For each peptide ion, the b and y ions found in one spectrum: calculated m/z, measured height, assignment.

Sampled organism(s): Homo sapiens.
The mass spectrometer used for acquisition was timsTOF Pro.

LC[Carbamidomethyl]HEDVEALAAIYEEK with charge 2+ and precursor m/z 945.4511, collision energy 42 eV
• 411.181;46 "b3"
• 540.224;73 "b4"
• 568.261;98 "y4"
• 655.250;89 "b5"
• 752.383;89 "y6"
• 754.319;86 "b6"
• 823.420;100 "y7"
• 883.361;79 "b7"
• 1138.520;23 "b10"
• 1209.557;46 "b11"
• 1350.679;68 "y12"

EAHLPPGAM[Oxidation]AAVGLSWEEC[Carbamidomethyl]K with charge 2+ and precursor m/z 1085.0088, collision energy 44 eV
• 338.146;10 "b3"
• 436.186;13 "y3"
• 451.230;100 "b4"
• 548.283;18 "b5"
• 702.357;17 "b7"
• 751.308;12 "y5"
• 838.340;19 "y6"
• 1008.445;10 "y8"
• 1161.572;20 "b12"
• 1178.551;21 "y10"

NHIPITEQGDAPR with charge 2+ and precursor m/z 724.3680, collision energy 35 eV
• 252.109;37 "b2"
• 343.209;13 "y3"
• 365.193;100 "b3"
• 515.257;18 "y5"
• 643.316;13 "y6"
• 772.358;24 "y7"
• 805.420;17 "b7"
• 873.406;17 "y8"
• 986.490;7 "y9"
• 1083.543;63 "y10"
• 1176.564;9 "b11"
• 1196.627;20 "y11"

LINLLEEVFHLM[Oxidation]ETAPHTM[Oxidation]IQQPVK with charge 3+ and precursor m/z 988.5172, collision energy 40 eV
• 341.218;100 "b3"
• 343.234;74 "y3"
• 454.302;51 "b4"
• 549.292;88 "y9²⁺"
• 567.386;64 "b5"
• 597.819;67 "y10²⁺"
• 683.861;82 "y12²⁺"
• 696.429;51 "b6"
• 825.472;26 "b7"
• 878.442;32 "y15²⁺"
• 924.540;43 "b8"
• 946.971;44 "y16²⁺"
• 1020.506;30 "y17²⁺"
• 1070.040;51 "y18²⁺"
• 1071.609;63 "b9"
• 1134.561;13 "y19²⁺"
• 1194.630;41 "y10"
• 1199.083;56 "y20²⁺"
• 1255.625;40 "y21²⁺"
• 1311.159;11 "b22²⁺"
• 1312.167;32 "y22²⁺"
• 1369.188;81 "y23²⁺"
• 1495.757;43 "y13"

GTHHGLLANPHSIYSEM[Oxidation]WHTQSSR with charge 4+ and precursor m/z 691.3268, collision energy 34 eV
• 262.151;50 "y2"
• 296.135;44 "b3"
• 349.183;39 "y3"
• 433.194;29 "b4"
• 451.236;38 "b9²⁺"
• 477.242;50 "y4"
• 490.216;17 "b5"
• 578.289;35 "y5"
• 589.256;100 "y9²⁺"
• 632.772;46 "y10²⁺"
• 715.348;39 "y6"
• 716.384;18 "b7"
• 787.421;42 "b8"
• 814.362;31 "y13²⁺"
• 857.918;20 "b16²⁺"
• 901.427;20 "y7"
• 901.464;36 "b9"

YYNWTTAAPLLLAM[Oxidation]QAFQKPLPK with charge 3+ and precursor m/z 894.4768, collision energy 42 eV
• 244.166;36 "y2"
• 327.134;67 "b2"
• 357.250;19 "y3"
• 441.177;55 "b3"
• 454.302;31 "y4"
• 528.814;36 "y9²⁺"
• 582.397;47 "y5"
• 602.331;29 "y10²⁺"
• 627.256;28 "b4"
• 637.850;52 "y11²⁺"
• 694.392;81 "y12²⁺"
• 710.456;24 "y6"
• 728.304;24 "b5"
• 750.934;43 "y13²⁺"
• 807.476;44 "y14²⁺"
• 856.002;46 "y15²⁺"
• 857.524;28 "y7"
• 891.521;47 "y16²⁺"
• 927.039;54 "y17²⁺"
• 928.561;9 "y8"
• 971.426;55 "b8"
• 977.563;42 "y18²⁺"
• 1028.087;100 "y19²⁺"
• 1056.620;40 "y9"
• 1121.127;31 "y20²⁺"
• 1178.148;51 "y21²⁺"
• 1274.693;25 "y11"
• 1387.777;38 "y12"
• 1500.861;37 "y13"

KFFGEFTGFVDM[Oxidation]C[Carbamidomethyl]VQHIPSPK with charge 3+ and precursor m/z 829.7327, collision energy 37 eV
• 244.166;82 "y2"
• 276.171;45 "b2"
• 331.198;62 "y3"
• 339.700;88 "y6²⁺"
• 423.239;52 "b3"
• 428.250;100 "y4"
• 453.264;40 "y8²⁺"
• 541.334;35 "y5"
• 606.797;27 "y10²⁺"
• 609.303;18 "b5"
• 664.310;8 "y11²⁺"
• 678.393;40 "y6"
• 711.824;53 "b12²⁺"
• 713.844;67 "y12²⁺"
• 756.372;10 "b6"
• 806.452;49 "y7"
• 815.889;50 "y14²⁺"
• 857.419;9 "b7"
• 866.413;35 "y15²⁺"
• 905.402;43 "b15²⁺"
• 905.520;83 "y8"
• 914.441;50 "b8"
• 939.948;9 "y16²⁺"
• 973.932;34 "b16²⁺"
• 1030.474;37 "b17²⁺"
• 1032.979;55 "y18²⁺"
• 1061.509;19 "b9"
• 1065.551;36 "y9"
• 1106.514;95 "y19²⁺"
• 1122.516;45 "b19²⁺"
• 1160.578;20 "b10"
• 1171.043;19 "b20²⁺"
• 1180.048;53 "y20²⁺"
• 1275.604;25 "b11"
• 1327.613;48 "y11"

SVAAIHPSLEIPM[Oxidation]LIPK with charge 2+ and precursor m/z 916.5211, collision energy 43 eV
• 244.166;61 "y2"
• 329.182;80 "b4"
• 357.250;66 "y3"
• 442.266;43 "b5"
• 470.334;24 "y4"
• 579.325;100 "b6"
• 714.422;76 "y6"
• 827.506;29 "y7"
• 876.494;18 "b9"
• 956.549;59 "y8"
• 1005.536;8 "b10"
• 1118.620;54 "b11"
• 1253.717;49 "y11"
• 1362.709;9 "b13"
• 1475.793;20 "b14"
• 1588.877;41 "b15"

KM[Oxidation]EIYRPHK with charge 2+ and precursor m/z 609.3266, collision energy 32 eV
• 276.138;28 "b2"
• 284.172;32 "y2"
• 381.224;52 "y3"
• 405.180;23 "b3"
• 518.264;39 "b4"
• 537.326;40 "y4"
• 681.328;21 "b5"
• 700.389;100 "y5"
• 813.473;20 "y6"
• 837.429;19 "b6"
• 942.516;70 "y7"
• 1071.540;23 "b8"
• 1089.551;14 "y8"

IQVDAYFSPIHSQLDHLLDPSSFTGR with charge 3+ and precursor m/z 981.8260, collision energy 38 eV
• 242.150;73 "b2"
• 341.218;55 "b3"
• 456.245;96 "b4"
• 527.282;38 "b5"
• 615.317;54 "y11²⁺"
• 672.831;43 "y12²⁺"
• 690.346;56 "b6"
• 751.373;92 "y7"
• 793.402;39 "y14²⁺"
• 836.918;74 "y15²⁺"
• 837.414;34 "b7"
• 857.925;34 "b15²⁺"
• 866.400;37 "y8"
• 905.448;70 "y16²⁺"
• 926.455;18 "b16²⁺"
• 979.484;45 "y9"
• 982.997;37 "b17²⁺"
• 1010.516;39 "y18²⁺"
• 1039.539;33 "b18²⁺"
• 1054.032;38 "y19²⁺"
• 1092.568;9 "y10"
• 1097.052;47 "b19²⁺"
• 1127.566;40 "y20²⁺"
• 1134.583;29 "b10"
• 1145.579;22 "b20²⁺"
• 1209.098;42 "y21²⁺"
• 1244.616;46 "y22²⁺"
• 1302.130;18 "y23²⁺"
• 1344.654;8 "y12"
• 1351.664;100 "y24²⁺"

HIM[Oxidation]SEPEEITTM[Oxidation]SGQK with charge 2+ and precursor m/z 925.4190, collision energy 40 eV
• 251.150;56 "b2"
• 332.193;70 "y3"
• 398.186;87 "b3"
• 419.225;76 "y4"
• 485.218;58 "b4"
• 566.260;24 "y5"
• 614.260;88 "b5"
• 667.308;21 "y6"
• 768.356;53 "y7"
• 840.356;38 "b7"
• 881.440;66 "y8"
• 969.398;47 "b8"
• 1010.482;68 "y9"
• 1082.482;31 "b9"
• 1183.530;29 "b10"
• 1236.578;62 "y11"
• 1575.667;12 "b14"
• 1599.688;36 "y14"
• 1703.725;100 "b15"

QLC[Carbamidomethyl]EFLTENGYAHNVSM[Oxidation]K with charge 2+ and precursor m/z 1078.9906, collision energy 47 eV
• 242.150;100 "b2"
• 381.180;70 "y3"
• 402.181;25 "b3"
• 480.249;23 "y4"
• 531.223;77 "b4"
• 594.292;67 "y5"
• 678.292;54 "b5"
• 731.350;37 "y6"
• 791.376;27 "b6"
• 802.388;80 "y7"
• 965.451;36 "y8"
• 1021.466;42 "b8"
• 1022.472;28 "y9"
• 1136.515;18 "y10"

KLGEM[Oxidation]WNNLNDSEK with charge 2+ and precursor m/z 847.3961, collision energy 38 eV
• 242.186;53 "b2"
• 276.155;67 "y2"
• 363.187;55 "y3"
• 428.250;13 "b4"
• 478.214;100 "y4"
• 575.286;73 "b5"
• 592.257;61 "y5"
• 705.341;50 "y6"
• 875.408;76 "b7"
• 933.427;12 "y8"
• 989.451;36 "b8"
• 1102.535;22 "b9"
• 1119.506;75 "y9"
• 1216.578;24 "b10"
• 1266.542;26 "y10"
• 1452.606;10 "y12"

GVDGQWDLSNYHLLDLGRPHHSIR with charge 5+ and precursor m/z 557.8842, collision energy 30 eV
• 272.124;72 "b3"
• 325.180;50 "y5²⁺"
• 373.706;42 "y6²⁺"
• 375.235;43 "y3"
• 451.757;73 "y7²⁺"
• 457.204;57 "b5"
• 480.268;57 "y8²⁺"
• 512.294;35 "y4"
• 536.810;100 "y9²⁺"
• 594.323;85 "y10²⁺"
• 649.353;55 "y5"
• 650.865;45 "y11²⁺"
• 707.407;92 "y12²⁺"
• 746.406;61 "y6"
• 775.937;95 "y13²⁺"
• 902.507;40 "y7"
• 914.490;96 "y15²⁺"
• 958.006;64 "y16²⁺"
• 1072.061;49 "y18²⁺"
• 1072.612;27 "y9"